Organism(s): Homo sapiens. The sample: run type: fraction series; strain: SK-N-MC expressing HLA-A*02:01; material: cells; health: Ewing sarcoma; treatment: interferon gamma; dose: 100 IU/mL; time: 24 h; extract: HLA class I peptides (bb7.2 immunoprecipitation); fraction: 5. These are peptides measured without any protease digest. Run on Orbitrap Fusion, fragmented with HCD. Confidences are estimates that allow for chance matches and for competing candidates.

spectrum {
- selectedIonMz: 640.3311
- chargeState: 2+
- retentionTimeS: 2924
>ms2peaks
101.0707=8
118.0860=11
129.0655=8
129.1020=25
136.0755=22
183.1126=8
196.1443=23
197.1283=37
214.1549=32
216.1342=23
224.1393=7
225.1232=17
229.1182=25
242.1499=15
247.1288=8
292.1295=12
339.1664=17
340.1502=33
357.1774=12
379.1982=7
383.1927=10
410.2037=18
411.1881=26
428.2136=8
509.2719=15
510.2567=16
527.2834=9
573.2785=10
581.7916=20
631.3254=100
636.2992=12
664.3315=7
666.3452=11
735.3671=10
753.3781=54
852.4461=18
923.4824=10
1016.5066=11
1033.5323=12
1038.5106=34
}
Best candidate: QLDAVSKYQEV, probability 0.99
Mods: none | Monoisotopic mass: 1278.6456 Da | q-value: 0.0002 | Taxon: Homo sapiens | Neutral mass: 1278.648 Da | Residues whose order the peaks leave open: Q1-L2, K7-Q9
Identified fragments: a1 (101.0707), y1 (118.0860), Imm-Y (136.0755), a2 (214.1549), internal SK (216.1342), b2-H2O (224.1393), b2-NH3 (225.1232), y2-H2O (229.1182), b2 (242.1499), y2 (247.1288), internal YQ (292.1295), b3-H2O (339.1664), b3-NH3 (340.1502), b3 (357.1774), internal SKY (379.1982), b4-H2O (410.2037), b4-NH3 (411.1881), b4 (428.2136), b5-H2O (509.2719), b5-NH3 (510.2567), b5 (527.2834), b10-NH3^2 (573.2785), b10^2 (581.7916), parent-H2O^2 (631.3254), y5 (666.3452), y6-H2O (735.3671), y6 (753.3781), y7 (852.4461), y8 (923.4824), b9-NH3 (1016.5066), b9 (1033.5323), y9 (1038.5106)